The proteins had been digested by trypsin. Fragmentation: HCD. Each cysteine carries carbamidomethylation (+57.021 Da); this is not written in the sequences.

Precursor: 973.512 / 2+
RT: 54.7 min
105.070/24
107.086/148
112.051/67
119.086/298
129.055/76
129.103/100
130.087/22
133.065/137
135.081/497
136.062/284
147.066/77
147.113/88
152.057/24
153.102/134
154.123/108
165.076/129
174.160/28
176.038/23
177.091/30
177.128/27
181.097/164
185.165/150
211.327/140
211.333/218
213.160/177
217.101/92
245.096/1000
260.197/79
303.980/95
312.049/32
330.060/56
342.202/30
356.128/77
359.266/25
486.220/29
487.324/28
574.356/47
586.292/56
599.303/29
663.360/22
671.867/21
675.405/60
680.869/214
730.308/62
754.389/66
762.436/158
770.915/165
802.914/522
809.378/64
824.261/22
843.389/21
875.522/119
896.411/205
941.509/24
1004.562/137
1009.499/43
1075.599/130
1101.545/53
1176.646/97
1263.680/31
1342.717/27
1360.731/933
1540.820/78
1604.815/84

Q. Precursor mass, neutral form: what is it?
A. Take the m/z, subtract 1.00728, multiply what remains by 2, and you get 1945.009 Da.

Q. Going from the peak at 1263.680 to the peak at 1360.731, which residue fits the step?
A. The gap comes to 97.051. The residue that fits is proline (P), residue mass 97.053.

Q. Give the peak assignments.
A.
- y1-H2O+, 129.103
- y1-NH3+, 130.087
- y1+, 147.113
- a2+, 185.165
- b2+, 213.160
- internal PM(+15.99)-CO, 217.101
- internal PM(+15.99), 245.096
- y2+, 260.197
- b3+, 342.202
- y3+, 359.266
- internal PSTAE, 486.220
- y5+, 487.324
- y6+, 574.356
- b5+, 586.292
- internal PSTAEI, 599.303
- y14-H2O++, 671.867
- y7+, 675.405
- y14++, 680.869
- y15++, 754.389
- y8+, 762.436
- y16-CH4SO++, 770.915
- y16++, 802.914
- y9+, 875.522
- p-CH4SO++, 941.509
- y10+, 1004.562
- y11+, 1075.599
- y12+, 1176.646
- y13+, 1263.680
- y14-H2O+, 1342.717
- y14+, 1360.731
- y16-CH4SO+, 1540.820
- y16+, 1604.815

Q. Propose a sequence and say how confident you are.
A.
  VLEPM(+15.99)PSTAEISTSGAVLK (confidence 99%)

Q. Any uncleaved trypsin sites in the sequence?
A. No site was missed.